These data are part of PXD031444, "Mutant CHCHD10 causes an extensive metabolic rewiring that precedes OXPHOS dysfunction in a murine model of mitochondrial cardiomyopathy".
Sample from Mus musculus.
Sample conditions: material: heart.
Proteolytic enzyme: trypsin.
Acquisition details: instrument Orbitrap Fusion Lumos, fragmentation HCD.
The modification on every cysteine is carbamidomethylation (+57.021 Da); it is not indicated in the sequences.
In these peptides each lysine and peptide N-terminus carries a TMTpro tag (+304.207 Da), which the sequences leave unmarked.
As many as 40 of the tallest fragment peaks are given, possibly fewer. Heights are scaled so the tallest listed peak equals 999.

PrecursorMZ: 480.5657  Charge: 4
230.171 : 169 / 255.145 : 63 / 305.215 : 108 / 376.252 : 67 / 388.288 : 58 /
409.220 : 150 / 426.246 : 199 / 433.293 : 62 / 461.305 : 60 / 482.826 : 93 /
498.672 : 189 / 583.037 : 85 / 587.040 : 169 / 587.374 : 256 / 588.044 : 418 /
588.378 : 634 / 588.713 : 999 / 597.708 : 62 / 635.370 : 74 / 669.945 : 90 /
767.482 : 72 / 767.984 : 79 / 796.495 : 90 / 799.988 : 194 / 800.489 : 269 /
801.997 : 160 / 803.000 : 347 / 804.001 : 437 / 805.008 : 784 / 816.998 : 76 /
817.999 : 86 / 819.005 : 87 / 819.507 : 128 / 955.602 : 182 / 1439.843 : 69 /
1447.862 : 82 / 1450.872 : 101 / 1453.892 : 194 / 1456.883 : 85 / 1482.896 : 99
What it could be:
#1 AGKVPKPGPR (confidence 90%)
PTMs: only the fixed ones; Theoretical neutral mass: 1918.2298 Da; Matched intensity: 15%; Bond coverage: 4 of 9; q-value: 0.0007; Protein: NADH dehydrogenase [ubiquinone] flavoprotein 2, mitochondrial (Ndufv2, Q9D6J6); Residues: 209-218
Ion assignments: 426.246: y4 | 955.602: y6 | 376.252: b1 | 433.293: b3(2+) | 482.826: b4(2+) | 498.672: b6(3+) | 255.145: y2-17 | 409.220: y4-17 | 305.215: whole tag